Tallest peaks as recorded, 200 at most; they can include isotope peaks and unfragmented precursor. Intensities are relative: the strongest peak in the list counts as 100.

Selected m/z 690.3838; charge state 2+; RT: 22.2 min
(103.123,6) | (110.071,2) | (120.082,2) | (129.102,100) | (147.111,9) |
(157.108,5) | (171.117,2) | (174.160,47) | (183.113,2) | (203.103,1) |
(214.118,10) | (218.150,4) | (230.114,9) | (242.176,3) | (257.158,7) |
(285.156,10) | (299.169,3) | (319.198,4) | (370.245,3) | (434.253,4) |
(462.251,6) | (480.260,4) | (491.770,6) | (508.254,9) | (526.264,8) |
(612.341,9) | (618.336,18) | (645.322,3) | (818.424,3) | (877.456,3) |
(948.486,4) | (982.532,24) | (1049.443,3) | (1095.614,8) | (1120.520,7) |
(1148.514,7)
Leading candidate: GVGAIGGHIDALTAK, probability 0.99
Modified residues: none
Elemental formula: C60H102N18O19
Calculated mass: 1378.7569 Da
Precursor error: -2.8 ppm
Share of listed intensity explained: 55%
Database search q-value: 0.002
Order not fixed by the main ion series: G1-V2, G6-D10
What each peak is:
* 147.111 = y1
* 218.150 = y2
* 319.198 = y3
* 982.532 = y10
* 491.770 = y10^2
* 1095.614 = y11
* 612.341 = y13^2
* 214.118 = b3
* 285.156 = b4
* 877.456 = b10
* 948.486 = b11
* 129.102 = a2
* 299.169 = internal GAIG
* 110.071 = imm. H

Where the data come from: Digestion protease: trypsin.